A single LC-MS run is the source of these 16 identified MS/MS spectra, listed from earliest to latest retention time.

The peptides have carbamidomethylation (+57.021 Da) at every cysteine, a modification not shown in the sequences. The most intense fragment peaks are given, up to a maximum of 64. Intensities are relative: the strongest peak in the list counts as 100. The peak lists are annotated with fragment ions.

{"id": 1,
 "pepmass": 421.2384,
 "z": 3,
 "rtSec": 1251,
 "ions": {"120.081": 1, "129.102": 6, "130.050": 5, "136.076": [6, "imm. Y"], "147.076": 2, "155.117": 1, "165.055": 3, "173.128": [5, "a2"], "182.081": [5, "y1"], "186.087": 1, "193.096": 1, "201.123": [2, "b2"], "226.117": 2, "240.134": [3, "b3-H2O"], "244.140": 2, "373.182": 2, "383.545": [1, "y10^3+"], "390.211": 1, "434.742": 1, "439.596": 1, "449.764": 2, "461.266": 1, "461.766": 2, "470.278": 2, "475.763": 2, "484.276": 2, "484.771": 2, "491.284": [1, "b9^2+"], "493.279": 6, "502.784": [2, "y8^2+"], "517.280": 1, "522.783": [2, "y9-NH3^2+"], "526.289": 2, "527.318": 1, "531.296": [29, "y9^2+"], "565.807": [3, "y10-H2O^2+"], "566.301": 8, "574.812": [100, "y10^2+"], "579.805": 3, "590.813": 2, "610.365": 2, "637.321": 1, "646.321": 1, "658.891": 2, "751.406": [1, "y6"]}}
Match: LSGPRKGREVY
Confidence: 99%
Also possible: n/a
Chemical formula: C55H92N18O16
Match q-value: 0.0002
Protein's organism: Homo sapiens
Precursor neutral mass: 1260.693 Da
Stretches of unproven order: P4-R5, K6-E9

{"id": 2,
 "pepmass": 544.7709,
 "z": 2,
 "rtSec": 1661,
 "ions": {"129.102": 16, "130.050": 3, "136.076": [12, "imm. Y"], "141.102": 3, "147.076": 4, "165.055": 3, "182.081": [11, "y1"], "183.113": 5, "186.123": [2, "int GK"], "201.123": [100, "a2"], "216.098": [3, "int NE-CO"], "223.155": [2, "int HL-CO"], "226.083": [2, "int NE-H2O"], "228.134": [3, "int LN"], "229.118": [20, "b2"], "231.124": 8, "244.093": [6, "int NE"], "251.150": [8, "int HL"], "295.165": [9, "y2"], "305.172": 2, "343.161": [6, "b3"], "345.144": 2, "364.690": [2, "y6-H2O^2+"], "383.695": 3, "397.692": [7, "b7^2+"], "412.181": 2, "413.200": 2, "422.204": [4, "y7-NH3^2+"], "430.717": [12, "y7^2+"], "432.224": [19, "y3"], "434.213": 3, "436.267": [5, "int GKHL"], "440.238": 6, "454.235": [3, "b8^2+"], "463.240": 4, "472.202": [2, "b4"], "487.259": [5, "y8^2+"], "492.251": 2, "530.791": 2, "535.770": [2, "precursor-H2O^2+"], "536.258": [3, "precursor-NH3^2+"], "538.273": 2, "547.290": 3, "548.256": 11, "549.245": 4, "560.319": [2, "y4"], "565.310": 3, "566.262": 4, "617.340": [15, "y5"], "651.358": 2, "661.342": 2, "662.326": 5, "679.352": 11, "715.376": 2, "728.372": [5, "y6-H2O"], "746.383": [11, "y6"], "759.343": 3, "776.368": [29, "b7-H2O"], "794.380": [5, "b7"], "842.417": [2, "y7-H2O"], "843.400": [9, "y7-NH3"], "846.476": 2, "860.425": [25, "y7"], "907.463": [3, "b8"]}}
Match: DLNEGKHLY
Confidence: 99%
Also possible: n/a
Chemical formula: C48H73N13O16
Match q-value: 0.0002
Protein's organism: Homo sapiens
Precursor neutral mass: 1087.527 Da
Stretches of unproven order: none

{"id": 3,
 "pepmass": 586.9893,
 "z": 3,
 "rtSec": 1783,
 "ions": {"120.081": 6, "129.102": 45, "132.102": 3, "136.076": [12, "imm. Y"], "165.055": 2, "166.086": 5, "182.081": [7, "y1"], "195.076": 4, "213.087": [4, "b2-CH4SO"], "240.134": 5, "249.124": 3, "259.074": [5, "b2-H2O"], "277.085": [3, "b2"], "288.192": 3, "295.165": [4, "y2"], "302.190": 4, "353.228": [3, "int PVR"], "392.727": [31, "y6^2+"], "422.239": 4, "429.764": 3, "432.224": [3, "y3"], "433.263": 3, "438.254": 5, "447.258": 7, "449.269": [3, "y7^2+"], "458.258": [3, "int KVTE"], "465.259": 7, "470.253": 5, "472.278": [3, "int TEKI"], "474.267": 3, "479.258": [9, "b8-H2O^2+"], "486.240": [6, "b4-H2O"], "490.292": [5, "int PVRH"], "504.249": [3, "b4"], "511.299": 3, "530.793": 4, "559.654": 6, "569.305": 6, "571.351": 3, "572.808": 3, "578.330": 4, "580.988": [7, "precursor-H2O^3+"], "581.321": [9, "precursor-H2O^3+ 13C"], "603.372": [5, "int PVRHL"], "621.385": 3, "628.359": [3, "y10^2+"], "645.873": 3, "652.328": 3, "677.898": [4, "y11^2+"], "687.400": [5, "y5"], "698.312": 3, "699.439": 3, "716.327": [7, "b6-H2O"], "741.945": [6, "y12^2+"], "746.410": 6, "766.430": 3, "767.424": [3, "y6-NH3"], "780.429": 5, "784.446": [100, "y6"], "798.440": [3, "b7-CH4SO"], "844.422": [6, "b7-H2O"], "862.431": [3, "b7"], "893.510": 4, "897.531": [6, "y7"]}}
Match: EM[Oxidation]KVTEKIPVRHLY
Confidence: 99%
Also possible: n/a
Chemical formula: C79H131N21O22S
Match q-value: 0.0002
Protein's organism: Homo sapiens
Precursor neutral mass: 1757.946 Da
Stretches of unproven order: E1-M2, T5-K7, V10-R11

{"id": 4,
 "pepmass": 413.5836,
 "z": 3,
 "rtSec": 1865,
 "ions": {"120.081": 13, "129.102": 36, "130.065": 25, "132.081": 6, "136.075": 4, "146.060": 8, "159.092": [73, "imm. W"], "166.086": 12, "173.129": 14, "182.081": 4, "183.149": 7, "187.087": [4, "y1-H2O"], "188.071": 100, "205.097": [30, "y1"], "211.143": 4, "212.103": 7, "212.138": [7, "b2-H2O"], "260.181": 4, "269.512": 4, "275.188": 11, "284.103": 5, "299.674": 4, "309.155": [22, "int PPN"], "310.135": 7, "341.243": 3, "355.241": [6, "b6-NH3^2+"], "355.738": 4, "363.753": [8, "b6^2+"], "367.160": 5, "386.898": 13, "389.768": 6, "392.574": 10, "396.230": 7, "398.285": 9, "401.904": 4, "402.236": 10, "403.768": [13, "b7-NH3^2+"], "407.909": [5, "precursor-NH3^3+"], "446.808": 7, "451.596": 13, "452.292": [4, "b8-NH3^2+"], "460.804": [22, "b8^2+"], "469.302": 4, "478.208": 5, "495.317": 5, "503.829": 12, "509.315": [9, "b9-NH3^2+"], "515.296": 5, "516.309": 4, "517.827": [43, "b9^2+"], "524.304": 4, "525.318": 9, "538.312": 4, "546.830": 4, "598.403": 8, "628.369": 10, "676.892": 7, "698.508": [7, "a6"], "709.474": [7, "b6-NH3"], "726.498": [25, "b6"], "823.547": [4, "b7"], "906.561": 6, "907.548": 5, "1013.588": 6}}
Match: KTKRVLPPNW
Confidence: 90%
Also possible: n/a
Chemical formula: C58H95N17O13
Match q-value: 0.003
Protein's organism: Homo sapiens
Precursor neutral mass: 1237.729 Da
Stretches of unproven order: K1-L6

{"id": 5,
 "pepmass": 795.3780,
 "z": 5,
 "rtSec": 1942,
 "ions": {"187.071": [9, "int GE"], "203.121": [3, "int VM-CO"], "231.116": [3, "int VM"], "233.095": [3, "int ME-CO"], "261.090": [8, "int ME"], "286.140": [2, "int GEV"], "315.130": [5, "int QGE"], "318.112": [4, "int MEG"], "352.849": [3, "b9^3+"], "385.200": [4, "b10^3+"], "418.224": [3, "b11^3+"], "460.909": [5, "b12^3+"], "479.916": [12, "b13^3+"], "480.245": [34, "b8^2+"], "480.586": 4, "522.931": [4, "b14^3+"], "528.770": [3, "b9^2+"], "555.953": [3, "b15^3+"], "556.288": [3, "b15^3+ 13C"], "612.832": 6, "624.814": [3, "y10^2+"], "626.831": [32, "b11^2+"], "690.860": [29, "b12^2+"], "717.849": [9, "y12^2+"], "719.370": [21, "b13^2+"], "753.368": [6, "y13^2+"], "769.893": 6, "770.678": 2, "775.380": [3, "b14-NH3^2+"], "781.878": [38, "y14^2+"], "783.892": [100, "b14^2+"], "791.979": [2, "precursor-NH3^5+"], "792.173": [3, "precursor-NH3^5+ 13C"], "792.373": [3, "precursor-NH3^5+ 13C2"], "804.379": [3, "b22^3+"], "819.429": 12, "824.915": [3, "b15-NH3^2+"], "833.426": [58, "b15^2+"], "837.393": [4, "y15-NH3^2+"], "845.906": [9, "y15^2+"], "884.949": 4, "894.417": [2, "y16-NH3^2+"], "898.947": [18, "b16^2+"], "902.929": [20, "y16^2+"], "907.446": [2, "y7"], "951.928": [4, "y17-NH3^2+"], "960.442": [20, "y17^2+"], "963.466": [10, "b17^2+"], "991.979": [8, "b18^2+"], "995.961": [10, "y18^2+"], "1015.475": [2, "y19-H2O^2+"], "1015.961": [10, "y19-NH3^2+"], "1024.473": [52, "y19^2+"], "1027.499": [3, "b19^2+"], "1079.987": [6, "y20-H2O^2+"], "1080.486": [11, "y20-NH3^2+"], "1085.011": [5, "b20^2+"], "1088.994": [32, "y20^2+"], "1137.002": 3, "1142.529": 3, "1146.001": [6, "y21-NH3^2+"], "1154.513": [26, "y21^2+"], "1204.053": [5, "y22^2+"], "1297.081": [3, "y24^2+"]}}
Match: GRRPQYSNPPVQGEVMEGADNQGAGEQGRPVRQNMY
Confidence: 99%
Also possible: n/a
Chemical formula: C164H258N56O56S2
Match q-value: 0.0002
Protein's organism: Homo sapiens
Precursor neutral mass: 3971.854 Da
Stretches of unproven order: G1-N8, G25-E26, Q27-R29, P30-Y36

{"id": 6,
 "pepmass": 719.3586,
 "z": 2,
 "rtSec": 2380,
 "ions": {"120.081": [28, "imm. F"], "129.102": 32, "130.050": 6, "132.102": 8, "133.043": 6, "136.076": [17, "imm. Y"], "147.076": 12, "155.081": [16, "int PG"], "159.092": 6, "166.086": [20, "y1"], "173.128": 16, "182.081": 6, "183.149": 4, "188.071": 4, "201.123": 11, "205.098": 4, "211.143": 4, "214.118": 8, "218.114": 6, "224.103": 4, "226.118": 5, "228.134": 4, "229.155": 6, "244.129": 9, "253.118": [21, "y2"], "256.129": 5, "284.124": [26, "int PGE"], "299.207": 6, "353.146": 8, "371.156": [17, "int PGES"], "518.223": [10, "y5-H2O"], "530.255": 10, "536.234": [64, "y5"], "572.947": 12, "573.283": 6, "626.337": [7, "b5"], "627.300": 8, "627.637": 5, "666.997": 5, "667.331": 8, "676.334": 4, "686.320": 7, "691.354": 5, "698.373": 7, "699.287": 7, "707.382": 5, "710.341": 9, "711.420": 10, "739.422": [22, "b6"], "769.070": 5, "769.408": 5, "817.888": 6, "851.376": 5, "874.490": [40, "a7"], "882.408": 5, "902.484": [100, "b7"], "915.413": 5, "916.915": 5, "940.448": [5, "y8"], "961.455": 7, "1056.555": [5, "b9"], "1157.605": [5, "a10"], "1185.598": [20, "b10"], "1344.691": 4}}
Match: LRNNQLYPGESF
Confidence: 99%
Also possible: n/a
Chemical formula: C64H96N18O20
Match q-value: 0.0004
Protein's organism: Homo sapiens
Precursor neutral mass: 1436.703 Da
Stretches of unproven order: L1-N4, P8-G9

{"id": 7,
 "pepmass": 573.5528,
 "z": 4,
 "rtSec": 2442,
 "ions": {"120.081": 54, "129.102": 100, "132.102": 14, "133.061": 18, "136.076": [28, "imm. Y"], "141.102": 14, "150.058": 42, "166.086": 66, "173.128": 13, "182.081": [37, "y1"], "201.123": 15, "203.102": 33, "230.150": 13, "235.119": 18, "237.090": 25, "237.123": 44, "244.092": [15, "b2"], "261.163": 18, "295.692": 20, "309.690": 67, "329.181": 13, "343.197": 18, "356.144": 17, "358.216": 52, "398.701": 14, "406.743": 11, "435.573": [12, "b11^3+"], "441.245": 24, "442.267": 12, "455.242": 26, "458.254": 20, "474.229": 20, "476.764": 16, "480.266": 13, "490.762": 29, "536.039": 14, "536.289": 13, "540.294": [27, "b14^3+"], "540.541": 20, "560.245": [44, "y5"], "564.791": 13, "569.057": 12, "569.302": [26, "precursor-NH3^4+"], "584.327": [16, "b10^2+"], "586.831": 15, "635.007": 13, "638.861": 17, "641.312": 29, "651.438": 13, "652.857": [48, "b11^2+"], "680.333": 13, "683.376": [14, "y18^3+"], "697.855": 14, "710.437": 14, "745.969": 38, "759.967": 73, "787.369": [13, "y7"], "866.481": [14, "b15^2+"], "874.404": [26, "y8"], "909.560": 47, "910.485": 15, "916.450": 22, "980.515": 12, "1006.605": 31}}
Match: DQKQELGRVIHLSNLPHSGY
Confidence: 90%
Also possible: n/a
Chemical formula: C100H159N31O31
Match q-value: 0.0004
Protein's organism: Homo sapiens
Precursor neutral mass: 2290.182 Da
Stretches of unproven order: D1-Q2, K3-I10, P16-G19

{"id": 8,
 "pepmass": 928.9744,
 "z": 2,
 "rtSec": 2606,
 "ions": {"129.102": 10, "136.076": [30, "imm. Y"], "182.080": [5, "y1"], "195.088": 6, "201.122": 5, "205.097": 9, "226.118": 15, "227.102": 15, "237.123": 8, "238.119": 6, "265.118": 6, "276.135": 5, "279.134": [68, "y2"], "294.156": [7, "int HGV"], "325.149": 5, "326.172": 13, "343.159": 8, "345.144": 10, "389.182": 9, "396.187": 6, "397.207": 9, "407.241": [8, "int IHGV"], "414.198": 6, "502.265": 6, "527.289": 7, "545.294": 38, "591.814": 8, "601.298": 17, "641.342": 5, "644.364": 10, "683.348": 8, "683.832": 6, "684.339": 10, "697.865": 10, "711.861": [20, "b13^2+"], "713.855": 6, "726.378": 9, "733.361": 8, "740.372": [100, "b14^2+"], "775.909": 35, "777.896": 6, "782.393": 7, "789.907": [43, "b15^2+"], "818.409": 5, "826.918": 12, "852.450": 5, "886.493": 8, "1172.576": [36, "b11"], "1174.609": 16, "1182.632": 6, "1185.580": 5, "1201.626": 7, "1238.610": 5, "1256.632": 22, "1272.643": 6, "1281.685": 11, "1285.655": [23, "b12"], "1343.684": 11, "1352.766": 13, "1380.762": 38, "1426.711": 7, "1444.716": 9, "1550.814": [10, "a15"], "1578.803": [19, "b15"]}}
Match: ICTDVAARGIDIHGVPY
Confidence: 90%
Also possible: n/a
Chemical formula: C81H129N23O25S
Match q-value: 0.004
Protein's organism: Homo sapiens
Precursor neutral mass: 1855.934 Da
Stretches of unproven order: I1-D11

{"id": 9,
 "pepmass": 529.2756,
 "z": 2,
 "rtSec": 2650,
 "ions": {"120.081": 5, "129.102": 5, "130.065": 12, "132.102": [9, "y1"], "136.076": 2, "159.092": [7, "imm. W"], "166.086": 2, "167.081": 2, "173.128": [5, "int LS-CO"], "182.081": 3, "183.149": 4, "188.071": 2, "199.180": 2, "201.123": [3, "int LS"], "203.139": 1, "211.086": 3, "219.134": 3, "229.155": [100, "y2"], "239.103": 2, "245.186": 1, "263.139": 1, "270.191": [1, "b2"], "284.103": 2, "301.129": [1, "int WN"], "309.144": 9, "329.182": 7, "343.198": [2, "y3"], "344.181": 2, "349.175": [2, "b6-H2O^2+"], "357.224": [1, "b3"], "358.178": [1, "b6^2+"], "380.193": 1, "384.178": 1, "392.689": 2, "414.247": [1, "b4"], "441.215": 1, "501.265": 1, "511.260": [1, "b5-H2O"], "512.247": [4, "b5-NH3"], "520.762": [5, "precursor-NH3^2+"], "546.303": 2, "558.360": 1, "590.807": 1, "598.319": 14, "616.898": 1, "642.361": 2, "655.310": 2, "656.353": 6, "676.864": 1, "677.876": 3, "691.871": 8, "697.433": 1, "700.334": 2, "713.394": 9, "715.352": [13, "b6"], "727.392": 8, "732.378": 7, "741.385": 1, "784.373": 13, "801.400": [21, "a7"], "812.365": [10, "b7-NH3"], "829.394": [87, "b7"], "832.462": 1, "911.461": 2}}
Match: RLSGDWNPL
Confidence: 99%
Also possible: n/a
Chemical formula: C47H72N14O14
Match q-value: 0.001
Protein's organism: Homo sapiens
Precursor neutral mass: 1056.537 Da
Stretches of unproven order: R1-L2, D5-W6

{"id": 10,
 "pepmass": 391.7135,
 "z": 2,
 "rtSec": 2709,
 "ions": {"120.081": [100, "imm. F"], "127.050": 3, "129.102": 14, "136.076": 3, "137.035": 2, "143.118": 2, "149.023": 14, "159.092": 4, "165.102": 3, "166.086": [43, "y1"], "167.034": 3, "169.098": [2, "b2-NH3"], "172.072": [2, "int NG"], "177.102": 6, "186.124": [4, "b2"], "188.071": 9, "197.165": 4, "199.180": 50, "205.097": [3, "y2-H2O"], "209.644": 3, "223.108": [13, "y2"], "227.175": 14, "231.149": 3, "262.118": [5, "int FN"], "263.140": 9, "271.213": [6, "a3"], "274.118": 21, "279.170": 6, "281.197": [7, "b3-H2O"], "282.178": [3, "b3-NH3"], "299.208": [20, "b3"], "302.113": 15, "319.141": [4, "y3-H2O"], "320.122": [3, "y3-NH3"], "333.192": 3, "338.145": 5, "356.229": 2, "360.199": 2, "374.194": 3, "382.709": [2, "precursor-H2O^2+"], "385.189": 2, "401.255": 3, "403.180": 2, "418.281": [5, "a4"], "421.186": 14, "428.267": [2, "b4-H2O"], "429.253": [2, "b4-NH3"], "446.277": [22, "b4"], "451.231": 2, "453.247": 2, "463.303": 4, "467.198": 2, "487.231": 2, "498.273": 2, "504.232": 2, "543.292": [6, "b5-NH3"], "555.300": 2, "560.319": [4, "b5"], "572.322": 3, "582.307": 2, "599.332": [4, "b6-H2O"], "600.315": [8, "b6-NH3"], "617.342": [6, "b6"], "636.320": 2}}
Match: KGIFNGF
Confidence: 99%
Also possible: n/a
Chemical formula: C38H55N9O9
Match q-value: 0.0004
Protein's organism: Homo sapiens
Precursor neutral mass: 781.412 Da
Stretches of unproven order: K1-G2

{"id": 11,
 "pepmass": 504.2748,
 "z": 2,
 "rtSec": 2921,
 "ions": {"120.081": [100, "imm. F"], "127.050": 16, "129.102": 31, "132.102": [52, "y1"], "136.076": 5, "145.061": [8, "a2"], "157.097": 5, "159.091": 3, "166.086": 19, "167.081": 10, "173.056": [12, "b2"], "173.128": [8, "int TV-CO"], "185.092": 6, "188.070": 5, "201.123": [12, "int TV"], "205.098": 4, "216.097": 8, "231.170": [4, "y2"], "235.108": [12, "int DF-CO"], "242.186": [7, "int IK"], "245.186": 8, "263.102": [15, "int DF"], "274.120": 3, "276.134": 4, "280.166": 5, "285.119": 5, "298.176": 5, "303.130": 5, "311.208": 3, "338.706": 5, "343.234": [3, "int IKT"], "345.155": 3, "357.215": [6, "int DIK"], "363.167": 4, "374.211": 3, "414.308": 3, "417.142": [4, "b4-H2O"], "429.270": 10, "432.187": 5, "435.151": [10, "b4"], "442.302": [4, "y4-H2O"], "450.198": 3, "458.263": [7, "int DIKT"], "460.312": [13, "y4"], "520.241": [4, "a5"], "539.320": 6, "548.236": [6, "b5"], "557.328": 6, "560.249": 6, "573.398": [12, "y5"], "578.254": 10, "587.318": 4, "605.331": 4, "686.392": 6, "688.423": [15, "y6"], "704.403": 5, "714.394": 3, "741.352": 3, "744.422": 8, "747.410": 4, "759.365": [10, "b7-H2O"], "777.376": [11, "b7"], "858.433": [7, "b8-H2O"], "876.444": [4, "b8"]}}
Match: GDFDIKTVL
Confidence: 99%
Also possible: n/a
Chemical formula: C46H74N10O15
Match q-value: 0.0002
Protein's organism: Homo sapiens
Precursor neutral mass: 1006.535 Da
Stretches of unproven order: G1-D2, K6-T7

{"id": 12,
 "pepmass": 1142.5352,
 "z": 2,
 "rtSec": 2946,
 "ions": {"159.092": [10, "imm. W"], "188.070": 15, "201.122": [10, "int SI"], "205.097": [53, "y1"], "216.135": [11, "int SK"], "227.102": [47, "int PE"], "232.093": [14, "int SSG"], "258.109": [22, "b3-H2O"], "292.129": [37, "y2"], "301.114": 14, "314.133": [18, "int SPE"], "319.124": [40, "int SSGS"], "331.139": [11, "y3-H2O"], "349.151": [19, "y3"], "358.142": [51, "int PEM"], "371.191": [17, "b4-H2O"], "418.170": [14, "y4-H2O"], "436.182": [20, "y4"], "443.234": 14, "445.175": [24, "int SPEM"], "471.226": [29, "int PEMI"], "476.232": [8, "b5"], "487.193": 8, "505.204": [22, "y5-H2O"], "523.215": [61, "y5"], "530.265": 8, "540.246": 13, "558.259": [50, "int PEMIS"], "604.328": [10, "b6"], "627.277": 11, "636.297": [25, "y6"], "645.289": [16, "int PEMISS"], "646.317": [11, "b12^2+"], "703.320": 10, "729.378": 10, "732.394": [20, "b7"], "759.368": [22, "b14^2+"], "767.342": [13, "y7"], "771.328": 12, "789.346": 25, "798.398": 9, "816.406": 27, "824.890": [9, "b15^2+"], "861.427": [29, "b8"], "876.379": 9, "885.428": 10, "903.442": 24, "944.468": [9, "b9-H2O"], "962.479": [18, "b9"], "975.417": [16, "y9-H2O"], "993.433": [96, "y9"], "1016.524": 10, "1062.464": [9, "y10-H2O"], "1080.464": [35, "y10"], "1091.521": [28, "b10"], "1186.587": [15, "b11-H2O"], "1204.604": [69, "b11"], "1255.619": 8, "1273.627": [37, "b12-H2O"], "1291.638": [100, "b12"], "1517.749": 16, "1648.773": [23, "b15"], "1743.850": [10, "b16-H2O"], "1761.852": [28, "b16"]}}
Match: STSISKQETELSPEMISSGSW
Confidence: 99%
Also possible: n/a
Chemical formula: C96H154N24O38S
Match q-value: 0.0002
Protein's organism: Homo sapiens
Precursor neutral mass: 2283.056 Da
Stretches of unproven order: S1-S5, P13-E14

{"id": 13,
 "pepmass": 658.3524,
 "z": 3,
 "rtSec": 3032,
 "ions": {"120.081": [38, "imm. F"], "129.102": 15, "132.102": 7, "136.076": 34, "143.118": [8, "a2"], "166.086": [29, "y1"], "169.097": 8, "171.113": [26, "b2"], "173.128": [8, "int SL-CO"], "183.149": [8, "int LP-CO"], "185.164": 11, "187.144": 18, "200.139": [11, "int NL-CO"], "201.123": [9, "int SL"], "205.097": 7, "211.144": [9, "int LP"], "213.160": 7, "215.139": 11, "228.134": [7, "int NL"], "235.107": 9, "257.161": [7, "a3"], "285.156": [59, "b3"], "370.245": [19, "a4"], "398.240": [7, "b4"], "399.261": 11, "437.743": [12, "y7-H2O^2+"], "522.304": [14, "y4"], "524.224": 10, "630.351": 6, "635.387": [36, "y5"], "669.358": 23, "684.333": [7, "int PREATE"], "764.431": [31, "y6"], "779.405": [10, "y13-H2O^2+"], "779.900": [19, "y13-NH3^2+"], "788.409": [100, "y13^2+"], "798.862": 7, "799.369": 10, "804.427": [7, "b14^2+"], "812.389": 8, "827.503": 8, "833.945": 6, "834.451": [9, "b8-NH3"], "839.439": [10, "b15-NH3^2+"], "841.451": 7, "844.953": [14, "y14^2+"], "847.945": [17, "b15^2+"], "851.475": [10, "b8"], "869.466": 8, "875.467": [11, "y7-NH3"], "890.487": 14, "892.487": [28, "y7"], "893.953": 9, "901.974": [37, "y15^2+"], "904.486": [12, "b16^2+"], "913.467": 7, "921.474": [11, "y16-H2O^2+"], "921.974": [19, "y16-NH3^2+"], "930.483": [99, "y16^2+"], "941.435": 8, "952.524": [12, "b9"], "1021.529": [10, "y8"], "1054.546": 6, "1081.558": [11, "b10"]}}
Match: IGNLPREATEQEIRSLF
Confidence: 99%
Also possible: n/a
Chemical formula: C86H141N25O28
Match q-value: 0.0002
Precursor neutral mass: 1972.035 Da
Stretches of unproven order: P5-A8

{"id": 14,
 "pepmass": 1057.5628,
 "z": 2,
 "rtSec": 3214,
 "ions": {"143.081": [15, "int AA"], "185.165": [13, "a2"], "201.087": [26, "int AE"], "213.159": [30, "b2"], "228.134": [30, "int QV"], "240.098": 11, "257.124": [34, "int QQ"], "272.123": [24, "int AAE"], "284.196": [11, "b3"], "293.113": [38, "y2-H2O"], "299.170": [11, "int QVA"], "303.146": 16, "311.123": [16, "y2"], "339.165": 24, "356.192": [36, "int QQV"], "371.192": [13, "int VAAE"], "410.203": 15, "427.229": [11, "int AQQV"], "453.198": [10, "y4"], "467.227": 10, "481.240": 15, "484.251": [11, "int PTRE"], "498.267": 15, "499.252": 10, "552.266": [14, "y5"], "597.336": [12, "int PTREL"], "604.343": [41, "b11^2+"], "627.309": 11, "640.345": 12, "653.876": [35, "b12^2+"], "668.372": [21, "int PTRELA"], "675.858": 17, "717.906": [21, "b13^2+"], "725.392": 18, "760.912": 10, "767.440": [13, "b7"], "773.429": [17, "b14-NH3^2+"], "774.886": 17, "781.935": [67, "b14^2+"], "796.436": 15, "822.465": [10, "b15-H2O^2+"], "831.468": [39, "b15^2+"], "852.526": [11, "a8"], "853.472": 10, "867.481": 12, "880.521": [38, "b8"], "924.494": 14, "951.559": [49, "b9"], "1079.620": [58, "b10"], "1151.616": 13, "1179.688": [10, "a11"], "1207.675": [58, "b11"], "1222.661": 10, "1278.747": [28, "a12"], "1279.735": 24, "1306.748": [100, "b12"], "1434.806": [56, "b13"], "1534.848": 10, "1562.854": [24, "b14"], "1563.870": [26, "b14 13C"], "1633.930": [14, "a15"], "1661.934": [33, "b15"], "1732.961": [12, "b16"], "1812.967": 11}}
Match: VLAPTRELAQQVQQVAAEY
Confidence: 99%
Also possible: n/a
Chemical formula: C93H152N26O30
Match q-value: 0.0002
Protein's organism: Homo sapiens
Precursor neutral mass: 2113.111 Da
Stretches of unproven order: V1-L2, P4-E7, E18-Y19

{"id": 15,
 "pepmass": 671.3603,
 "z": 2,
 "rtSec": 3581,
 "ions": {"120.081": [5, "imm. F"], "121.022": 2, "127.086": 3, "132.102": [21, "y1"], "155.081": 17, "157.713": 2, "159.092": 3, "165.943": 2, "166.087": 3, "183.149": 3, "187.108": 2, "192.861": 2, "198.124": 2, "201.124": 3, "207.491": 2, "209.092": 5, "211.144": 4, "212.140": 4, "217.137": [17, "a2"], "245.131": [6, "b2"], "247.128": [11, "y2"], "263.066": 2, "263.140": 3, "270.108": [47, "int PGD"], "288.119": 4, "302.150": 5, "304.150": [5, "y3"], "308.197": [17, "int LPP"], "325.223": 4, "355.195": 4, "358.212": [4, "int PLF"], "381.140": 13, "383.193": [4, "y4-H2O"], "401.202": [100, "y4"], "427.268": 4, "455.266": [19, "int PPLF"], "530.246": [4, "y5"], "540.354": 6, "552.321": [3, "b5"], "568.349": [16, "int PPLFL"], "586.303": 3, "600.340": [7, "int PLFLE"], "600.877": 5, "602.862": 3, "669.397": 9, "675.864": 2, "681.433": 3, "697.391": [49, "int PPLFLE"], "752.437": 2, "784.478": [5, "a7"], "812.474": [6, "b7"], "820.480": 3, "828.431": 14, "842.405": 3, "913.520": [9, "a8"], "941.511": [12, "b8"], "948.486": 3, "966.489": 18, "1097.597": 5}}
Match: MLPPLFLEPGDL
Confidence: 99%
Also possible: n/a
Chemical formula: C64H100N12O17S
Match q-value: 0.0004
Protein's organism: Homo sapiens
Precursor neutral mass: 1340.706 Da
Stretches of unproven order: M1-L2, P3-L5, F6-L7

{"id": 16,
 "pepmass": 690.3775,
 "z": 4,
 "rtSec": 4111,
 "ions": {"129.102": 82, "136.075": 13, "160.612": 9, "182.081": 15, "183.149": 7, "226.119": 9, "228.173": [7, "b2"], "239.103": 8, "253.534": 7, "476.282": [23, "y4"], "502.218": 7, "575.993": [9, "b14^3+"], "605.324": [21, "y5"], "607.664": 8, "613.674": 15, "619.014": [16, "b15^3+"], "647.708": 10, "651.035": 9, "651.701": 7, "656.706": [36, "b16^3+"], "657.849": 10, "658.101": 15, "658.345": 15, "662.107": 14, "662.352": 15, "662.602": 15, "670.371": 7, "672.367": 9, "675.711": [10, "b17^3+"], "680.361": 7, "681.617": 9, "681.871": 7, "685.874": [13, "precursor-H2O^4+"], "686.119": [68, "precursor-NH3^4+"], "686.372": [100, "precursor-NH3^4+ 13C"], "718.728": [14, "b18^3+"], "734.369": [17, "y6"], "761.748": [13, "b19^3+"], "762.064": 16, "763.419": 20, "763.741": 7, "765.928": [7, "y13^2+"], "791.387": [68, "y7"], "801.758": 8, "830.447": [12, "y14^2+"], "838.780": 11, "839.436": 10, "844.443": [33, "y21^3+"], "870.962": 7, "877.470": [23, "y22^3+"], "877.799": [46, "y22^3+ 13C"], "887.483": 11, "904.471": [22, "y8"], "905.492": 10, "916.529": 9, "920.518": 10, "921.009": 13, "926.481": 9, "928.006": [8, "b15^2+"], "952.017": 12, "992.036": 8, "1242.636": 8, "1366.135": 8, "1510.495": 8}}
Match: KVEDKEKELEKIKQELGEESTRL
Confidence: 90%
Also possible: n/a
Chemical formula: C118H204N32O43
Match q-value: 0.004
Protein's organism: Homo sapiens
Precursor neutral mass: 2757.481 Da
Stretches of unproven order: E3-L9, K11-Q14, S20-L23

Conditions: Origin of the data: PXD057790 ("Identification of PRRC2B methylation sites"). Origin (species): Homo sapiens. The sample was digested using chymotrypsin. Tandem mass spectra were obtained on Q Exactive by means of HCD fragmentation.